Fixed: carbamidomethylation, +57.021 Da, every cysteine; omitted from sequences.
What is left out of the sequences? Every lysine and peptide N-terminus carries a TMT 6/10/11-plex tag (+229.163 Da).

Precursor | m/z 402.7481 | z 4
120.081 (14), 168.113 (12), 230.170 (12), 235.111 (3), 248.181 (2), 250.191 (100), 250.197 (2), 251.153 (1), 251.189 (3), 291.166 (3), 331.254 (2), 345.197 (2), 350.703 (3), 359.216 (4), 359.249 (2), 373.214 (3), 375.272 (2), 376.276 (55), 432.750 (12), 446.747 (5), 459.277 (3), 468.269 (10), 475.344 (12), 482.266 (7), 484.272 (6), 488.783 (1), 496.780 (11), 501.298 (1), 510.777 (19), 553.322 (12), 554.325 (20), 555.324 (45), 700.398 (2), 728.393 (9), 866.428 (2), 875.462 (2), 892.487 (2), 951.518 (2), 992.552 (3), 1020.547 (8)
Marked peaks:
- 376.276: y1 +K
- 475.344: y2 +V
- 345.197: b1 +D
- 501.298: b2 +R
- 251.153: b2++
- 373.214: b4++ +PF
- 892.487: b5 +F
- 446.747: b5++
- 482.266: b6++ +A
- 1020.547: b7 +G
- 510.777: b7++
- 359.249: y1-NH3
- 484.272: b2-NH3
- 291.166: b3-NH3++
- 728.393: b4-NH3
- 875.462: b5-NH3
- 992.552: a7
- 120.081: imm F
- 230.170: tag ion
Proposed peptide: DRPFFAGLVK
Estimated probability: 0.99
Modifications: only the fixed ones | Mass error: +2.0 ppm | Bonds covered: 8 of 9

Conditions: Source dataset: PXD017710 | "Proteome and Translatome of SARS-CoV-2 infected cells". This sample is of Homo sapiens origin. Sample details: run type: fraction series; material: cells; fraction: 8. Proteins were digested with trypsin. Data were collected with HCD fragmentation on Q Exactive HF.